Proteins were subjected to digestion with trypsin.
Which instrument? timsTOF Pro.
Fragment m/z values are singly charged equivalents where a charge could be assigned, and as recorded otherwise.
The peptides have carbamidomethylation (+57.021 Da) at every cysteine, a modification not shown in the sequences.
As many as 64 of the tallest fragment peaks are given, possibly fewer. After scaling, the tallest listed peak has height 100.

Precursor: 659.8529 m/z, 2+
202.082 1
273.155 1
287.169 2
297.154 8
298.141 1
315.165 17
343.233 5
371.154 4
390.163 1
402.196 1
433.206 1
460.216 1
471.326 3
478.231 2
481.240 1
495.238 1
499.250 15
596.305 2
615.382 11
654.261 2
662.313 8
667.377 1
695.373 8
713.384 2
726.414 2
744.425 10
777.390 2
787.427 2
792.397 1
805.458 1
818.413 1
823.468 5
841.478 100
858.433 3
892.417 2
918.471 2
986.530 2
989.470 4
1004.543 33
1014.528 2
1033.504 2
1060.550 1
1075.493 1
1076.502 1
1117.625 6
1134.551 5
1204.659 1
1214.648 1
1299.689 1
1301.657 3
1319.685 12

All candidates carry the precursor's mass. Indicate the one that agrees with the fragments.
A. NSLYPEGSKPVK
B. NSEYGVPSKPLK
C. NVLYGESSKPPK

Result: A, NSLYPEGSKPVK. Tally of matched b and y ions: 11 for A, 3 for B and 1 for C.

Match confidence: 99%
Annotation: {"202.082": "b2", "273.155": "int GSK", "287.169": "a3", "297.154": "b3-H2O", "298.141": "b3-NH3", "315.165": "b3", "343.233": "y3", "371.154": "int PEGS", "390.163": "int YPE", "402.196": "int EGSK", "460.216": "b4-H2O", "471.326": "y4", "478.231": "b4", "499.250": "int PEGSK", "596.305": "int PEGSKP", "615.382": "y6", "726.414": "y7-H2O", "744.425": "y7", "823.468": "y8-H2O", "841.478": "y8", "986.530": "y9-H2O", "1004.543": "y9", "1117.625": "y10", "1204.659": "y11"}